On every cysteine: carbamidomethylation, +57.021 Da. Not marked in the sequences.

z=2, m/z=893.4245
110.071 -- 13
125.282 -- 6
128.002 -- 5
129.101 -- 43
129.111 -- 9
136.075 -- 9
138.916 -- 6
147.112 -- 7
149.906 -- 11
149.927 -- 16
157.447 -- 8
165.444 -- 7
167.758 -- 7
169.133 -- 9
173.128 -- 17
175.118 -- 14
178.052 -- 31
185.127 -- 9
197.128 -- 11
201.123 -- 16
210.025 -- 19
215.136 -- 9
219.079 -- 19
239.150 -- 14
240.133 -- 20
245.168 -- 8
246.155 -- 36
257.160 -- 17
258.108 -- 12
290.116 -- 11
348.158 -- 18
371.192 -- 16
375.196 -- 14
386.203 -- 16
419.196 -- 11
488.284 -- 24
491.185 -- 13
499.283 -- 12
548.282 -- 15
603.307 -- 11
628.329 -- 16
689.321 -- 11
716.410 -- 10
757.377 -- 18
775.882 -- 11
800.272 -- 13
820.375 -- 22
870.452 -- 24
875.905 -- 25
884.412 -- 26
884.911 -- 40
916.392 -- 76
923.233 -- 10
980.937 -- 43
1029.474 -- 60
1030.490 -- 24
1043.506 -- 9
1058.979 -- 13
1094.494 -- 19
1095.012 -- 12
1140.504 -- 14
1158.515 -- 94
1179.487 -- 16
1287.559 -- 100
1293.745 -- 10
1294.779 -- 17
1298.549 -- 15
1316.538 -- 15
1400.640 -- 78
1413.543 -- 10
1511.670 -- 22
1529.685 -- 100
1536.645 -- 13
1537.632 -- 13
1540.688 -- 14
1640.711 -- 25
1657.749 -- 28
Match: KQELEEICH(+15.99)DLEAR
Conf.: high, 90%
Modified residues: oxidation on H9
Calculated mass: 1784.8363 Da
Error: -1.0 ppm
Explained intensity: 62%
Backbone bonds with an ion: 13 of 13
Protein: Myosin-9 (MYH9, P35579)
Order not shown by the fragments: none
Assigned peaks:
- y12, 1529.685
- y10, 1287.559
- y9, 1158.515
- y11, 1400.640
- y7, 916.392
- y8, 1029.474
- precursor-NH3++, 884.911
- y2, 246.155
- y13, 1657.749
- precursor-H2O++, 884.412
- y13-NH3, 1640.711
- y4, 488.284
- b7, 870.452
- b8, 1030.490
- y13-H2O++, 820.375
- y12-H2O, 1511.670
- b2-NH3, 240.133
- b6, 757.377
- b2, 257.160
- b3, 386.203
- b5, 628.329
- internal QEL, 371.192
- b10, 1298.549
- b2-H2O, 239.150
- y9-H2O, 1140.504
- y1, 175.118
- y3, 375.196
- b12, 1540.688
- immonium H, 110.071
- b4, 499.283
- internal QE, 258.108
- y5, 603.307

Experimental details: The sample originates from Homo sapiens. Sample conditions: strain: PC-3; material: cells; extract: streptavidin pull-down of APEX-biotinylated proteins; silac mix: light empty-vector APEX control and heavy APEX-G3BP1. Digest: trypsin. The peptide ions were fragmented by HCD; the mass spectrometer was Orbitrap Fusion Lumos.